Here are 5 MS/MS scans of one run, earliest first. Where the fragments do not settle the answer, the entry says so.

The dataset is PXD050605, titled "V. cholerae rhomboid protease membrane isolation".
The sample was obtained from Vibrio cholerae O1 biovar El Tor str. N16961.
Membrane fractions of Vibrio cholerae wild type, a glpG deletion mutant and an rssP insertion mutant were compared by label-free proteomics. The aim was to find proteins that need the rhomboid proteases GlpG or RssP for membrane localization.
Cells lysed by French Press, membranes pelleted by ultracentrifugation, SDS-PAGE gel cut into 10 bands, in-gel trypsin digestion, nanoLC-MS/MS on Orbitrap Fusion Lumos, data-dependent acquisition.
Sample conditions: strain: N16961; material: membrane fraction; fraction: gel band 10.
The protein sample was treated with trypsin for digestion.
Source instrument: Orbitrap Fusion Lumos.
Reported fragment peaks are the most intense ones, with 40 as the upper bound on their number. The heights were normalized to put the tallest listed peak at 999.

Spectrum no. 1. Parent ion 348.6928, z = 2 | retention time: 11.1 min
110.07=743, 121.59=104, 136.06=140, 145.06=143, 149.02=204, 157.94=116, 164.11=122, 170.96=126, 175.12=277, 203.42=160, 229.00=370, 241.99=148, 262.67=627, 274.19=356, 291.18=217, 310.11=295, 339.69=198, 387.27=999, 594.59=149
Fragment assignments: none made
Interpretation: no peptide assigned
Observed mass: 695.371 Da

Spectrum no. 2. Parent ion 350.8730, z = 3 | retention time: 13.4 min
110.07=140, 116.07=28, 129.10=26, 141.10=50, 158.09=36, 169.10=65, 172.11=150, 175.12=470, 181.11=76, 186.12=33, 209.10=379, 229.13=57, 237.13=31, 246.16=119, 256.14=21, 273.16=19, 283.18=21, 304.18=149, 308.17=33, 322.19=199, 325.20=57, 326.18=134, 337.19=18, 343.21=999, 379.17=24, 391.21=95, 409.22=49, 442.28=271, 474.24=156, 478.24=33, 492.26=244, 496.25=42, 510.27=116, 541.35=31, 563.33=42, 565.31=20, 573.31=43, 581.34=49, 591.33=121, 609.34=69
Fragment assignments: 110.07: imm H, 141.10: int(PA-CO), 158.09: y1-NH3, 169.10: int(PA), 172.11: y3++, 175.12: y1, 181.11: a2, 209.10: b2, 229.13: y2-NH3, 246.16: y2, 304.18: b3-H2O, 322.19: b3, 325.20: y3-H2O, 326.18: y3-NH3, 343.21: y3, 391.21: b4-H2O, 409.22: b4, 442.28: y4, 492.26: b5-H2O, 510.27: b5, 541.35: y5, 581.34: a6, 591.33: b6-H2O, 609.34: b6
Interpretation: HAISTVVPAR, 0.90
Molecular formula: C46H79N15O13 | Theoretical neutral mass: 1049.5982 Da | Observed mass: 1049.597 Da | Order not fixed by the main ion series: H1-A2

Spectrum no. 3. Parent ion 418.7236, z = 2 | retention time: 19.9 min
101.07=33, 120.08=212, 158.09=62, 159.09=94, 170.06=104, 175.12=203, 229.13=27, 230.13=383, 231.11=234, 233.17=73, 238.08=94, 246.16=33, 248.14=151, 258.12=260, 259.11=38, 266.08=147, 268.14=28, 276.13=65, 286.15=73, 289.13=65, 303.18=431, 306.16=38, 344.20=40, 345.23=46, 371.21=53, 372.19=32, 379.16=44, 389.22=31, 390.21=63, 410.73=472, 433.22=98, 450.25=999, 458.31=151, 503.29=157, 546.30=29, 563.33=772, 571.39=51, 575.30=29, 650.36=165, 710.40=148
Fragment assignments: 120.08: imm F, 158.09: y1-NH3, 159.09: imm W, 175.12: y1, 230.13: a2, 258.12: b2, 371.21: b3, 575.30: b5
Interpretation: AWIFGSR, 0.55; or something unlisted, 0.45
Observed mass: 835.433 Da

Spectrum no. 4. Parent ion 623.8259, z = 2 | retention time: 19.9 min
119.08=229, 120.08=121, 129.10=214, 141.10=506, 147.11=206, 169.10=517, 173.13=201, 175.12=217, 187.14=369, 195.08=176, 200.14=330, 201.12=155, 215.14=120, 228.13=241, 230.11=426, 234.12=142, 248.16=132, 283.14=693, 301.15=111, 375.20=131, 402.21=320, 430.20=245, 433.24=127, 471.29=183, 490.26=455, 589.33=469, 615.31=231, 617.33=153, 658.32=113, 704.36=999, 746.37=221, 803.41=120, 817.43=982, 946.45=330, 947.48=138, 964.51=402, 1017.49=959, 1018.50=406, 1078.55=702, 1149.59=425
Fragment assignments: none made
Interpretation: no peptide assigned
Observed mass: 1245.637 Da

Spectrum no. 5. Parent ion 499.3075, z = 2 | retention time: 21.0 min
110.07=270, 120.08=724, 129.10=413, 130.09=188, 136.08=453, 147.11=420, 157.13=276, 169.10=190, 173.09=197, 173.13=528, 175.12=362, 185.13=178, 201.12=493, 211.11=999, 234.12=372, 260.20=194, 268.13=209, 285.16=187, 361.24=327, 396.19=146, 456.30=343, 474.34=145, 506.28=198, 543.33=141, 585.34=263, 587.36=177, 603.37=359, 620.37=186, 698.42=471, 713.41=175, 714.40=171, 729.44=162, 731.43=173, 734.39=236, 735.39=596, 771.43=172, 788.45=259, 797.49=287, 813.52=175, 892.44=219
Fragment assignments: 173.13: a2, 175.12: y1, 201.12: b2, 456.30: y4, 585.34: y5, 698.42: y6, 797.49: y7
Interpretation: SLVLEPLAR, 0.85; or something unlisted, 0.15
Molecular formula: C45H80N12O13 | Theoretical neutral mass: 996.5968 Da | Source protein: Plasmid-related protein (VC_0490, Q9KUM5) | Residues: 359-367 | Observed mass: 996.600 Da | Order not fixed by the main ion series: S1-L2, P6-A8